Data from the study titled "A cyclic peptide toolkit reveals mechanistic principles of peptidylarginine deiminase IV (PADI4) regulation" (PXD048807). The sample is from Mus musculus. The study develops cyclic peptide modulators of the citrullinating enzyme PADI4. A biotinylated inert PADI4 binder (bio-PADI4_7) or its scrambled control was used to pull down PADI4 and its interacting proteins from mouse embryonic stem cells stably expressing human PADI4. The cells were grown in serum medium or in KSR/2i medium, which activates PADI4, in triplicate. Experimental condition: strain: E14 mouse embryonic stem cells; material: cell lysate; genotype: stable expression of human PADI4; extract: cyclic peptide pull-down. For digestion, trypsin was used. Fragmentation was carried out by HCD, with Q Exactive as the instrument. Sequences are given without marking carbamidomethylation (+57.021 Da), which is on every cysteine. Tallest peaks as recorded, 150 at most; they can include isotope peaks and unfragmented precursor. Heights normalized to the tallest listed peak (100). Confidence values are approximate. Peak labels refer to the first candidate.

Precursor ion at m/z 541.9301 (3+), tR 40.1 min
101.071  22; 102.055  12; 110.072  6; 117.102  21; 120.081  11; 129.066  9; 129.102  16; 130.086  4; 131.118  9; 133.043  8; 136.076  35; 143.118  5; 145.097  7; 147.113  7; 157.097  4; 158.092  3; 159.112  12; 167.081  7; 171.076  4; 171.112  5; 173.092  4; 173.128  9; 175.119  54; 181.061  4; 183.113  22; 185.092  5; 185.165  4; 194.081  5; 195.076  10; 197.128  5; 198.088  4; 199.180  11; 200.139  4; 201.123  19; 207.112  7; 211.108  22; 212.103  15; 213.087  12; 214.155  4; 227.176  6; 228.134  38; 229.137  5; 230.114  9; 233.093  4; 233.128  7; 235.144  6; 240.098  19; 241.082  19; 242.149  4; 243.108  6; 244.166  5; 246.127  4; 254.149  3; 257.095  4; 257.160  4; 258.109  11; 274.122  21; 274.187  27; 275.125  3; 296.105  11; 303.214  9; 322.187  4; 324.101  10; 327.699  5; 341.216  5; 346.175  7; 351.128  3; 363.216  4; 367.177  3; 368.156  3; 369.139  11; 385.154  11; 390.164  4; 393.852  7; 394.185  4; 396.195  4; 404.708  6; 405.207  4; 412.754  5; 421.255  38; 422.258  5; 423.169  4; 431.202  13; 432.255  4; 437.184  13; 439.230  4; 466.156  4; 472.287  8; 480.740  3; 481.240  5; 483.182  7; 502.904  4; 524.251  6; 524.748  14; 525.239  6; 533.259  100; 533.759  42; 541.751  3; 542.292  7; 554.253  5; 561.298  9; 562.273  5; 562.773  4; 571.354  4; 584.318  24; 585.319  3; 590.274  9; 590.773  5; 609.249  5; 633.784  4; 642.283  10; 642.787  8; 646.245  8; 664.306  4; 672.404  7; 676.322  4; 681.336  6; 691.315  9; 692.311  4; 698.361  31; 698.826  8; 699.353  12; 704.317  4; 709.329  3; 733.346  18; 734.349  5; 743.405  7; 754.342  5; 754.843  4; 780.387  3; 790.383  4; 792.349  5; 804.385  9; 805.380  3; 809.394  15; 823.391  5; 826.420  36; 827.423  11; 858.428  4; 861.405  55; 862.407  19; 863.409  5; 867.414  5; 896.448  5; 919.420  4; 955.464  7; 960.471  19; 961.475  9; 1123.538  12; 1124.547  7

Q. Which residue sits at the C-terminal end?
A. Arginine, written R.

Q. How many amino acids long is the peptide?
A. 14 residues in total.

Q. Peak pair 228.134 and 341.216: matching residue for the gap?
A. The spacing of 113.082 matches leucine or isoleucine (L/I), whose residue mass is 113.084.

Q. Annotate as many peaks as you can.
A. 175.119: y1 +R | 303.214: y2 +K | 432.255: y3 +E | 561.298: y4 +E | 676.322: y5 +D | 733.346: y6 +G | 367.177: y6 2+ | 804.385: y7 +A | 861.405: y8 +G | 431.202: y8 2+ | 960.471: y9 +V | 480.740: y9 2+ | 1123.538: y10 +Y | 562.273: y10 2+ | 642.283: y11 2+ +C | 698.826: y12 2+ +L | 228.134: b2 +VQ | 341.216: b3 +L | 664.306: b5 +CY | 158.092: y1-NH3 | 633.784: y11-NH3 2+ | 754.342: y13-NH3 2+ | 211.108: b2-NH3 | 200.139: a2 | 423.169: int. CYV | 437.184: int. LCY | 101.071: immonium Q | 102.055: immonium E | 133.043: immonium C(cam) | 136.076: immonium Y | 229.137: b2 M+1 | 562.773: y10 2+ M+1 | 642.787: y11 2+ M+1 | 734.349: y6 M+1 | 754.843: y13-NH3 2+ M+1 | 862.407: y8 M+1 | 863.409: y8 M+2 | 961.475: y9 M+1 | 1124.547: y10 M+1

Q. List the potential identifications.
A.
1. VQLCYVGAGDEEKR, probability 99%